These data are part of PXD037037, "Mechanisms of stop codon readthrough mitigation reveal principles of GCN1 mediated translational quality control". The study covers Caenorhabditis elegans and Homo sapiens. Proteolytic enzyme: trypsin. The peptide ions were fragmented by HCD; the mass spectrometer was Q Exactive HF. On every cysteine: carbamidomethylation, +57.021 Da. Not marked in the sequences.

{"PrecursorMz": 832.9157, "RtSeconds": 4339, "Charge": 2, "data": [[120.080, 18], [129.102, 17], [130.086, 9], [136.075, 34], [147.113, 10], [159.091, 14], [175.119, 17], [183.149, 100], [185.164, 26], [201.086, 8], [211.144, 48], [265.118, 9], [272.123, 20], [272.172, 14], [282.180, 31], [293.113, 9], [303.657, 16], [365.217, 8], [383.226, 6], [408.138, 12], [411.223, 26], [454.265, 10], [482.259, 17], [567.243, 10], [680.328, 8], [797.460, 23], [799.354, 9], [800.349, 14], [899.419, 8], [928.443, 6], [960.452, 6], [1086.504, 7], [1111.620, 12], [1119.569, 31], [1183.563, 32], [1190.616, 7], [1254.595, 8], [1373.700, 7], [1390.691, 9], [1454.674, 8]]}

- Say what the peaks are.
  y(1): 147.113
y(5): 567.243
y(6): 680.328
y(8): 928.443
y(10): 1086.504
y(11): 1183.563
y(12): 1254.595
y(14): 1454.674
b(2): 211.144
b(3): 282.180
b(4): 411.223
b(5): 482.259
y(1)-H2O: 129.102
y(1)-NH3: 130.086
y(11)-CH4SO: 1119.569
a(2): 183.149
a(4): 383.226
a(5): 454.265
internal AE: 201.086
internal AEA: 272.123
imm F: 120.080

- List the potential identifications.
  PIAEAPSAFTLGSEM(+15.99)K (confident)

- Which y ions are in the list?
  y1, y5, y6, y8, y10, y11, y12 and y14.